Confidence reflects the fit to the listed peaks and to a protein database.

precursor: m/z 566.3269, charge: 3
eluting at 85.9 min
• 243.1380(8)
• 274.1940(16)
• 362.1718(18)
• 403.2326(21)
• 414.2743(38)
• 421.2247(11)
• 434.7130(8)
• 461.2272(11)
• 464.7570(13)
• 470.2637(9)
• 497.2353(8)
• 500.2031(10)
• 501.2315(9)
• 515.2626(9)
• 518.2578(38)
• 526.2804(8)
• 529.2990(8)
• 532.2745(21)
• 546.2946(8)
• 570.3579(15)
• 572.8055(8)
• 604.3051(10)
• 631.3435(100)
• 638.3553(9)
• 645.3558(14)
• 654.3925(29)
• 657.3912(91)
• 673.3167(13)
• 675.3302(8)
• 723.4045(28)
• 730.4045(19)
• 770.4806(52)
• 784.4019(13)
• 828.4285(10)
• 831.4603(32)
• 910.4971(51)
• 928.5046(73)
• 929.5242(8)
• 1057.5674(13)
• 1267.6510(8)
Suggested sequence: VLQEALC[Propionamide]VISGVPGLK (fairly high, 90%)
Modified residues: propionamide on C7
Chemical formula: C76H133N19O22S
Calculated mass: 1695.9593 Da
Explained intensity: 28%
Backbone bonds with an ion: 7 of 15
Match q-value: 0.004
Protein's organism: Homo sapiens
Observed mass: 1695.959 Da
Residues whose order the peaks leave open: V1-E4, A5-L6, G11-V12, P13-K16
What each peak is:
ion	m/z
y4	414.2743
b4	470.2637
y6	570.3579
b6	654.3925
y7	657.3912
y8	770.4806
b7	828.4285

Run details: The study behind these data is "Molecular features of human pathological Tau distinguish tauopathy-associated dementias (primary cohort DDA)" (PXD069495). The specimen is from Homo sapiens. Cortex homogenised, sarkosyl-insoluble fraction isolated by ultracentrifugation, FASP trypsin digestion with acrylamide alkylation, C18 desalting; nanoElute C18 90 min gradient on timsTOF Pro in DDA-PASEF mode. Sample conditions: material: cerebral cortex; clinical group: chronic traumatic encephalopathy; extract: sarkosyl-insoluble fraction. Protein digestion was performed with trypsin. The mass spectrometer was timsTOF Pro.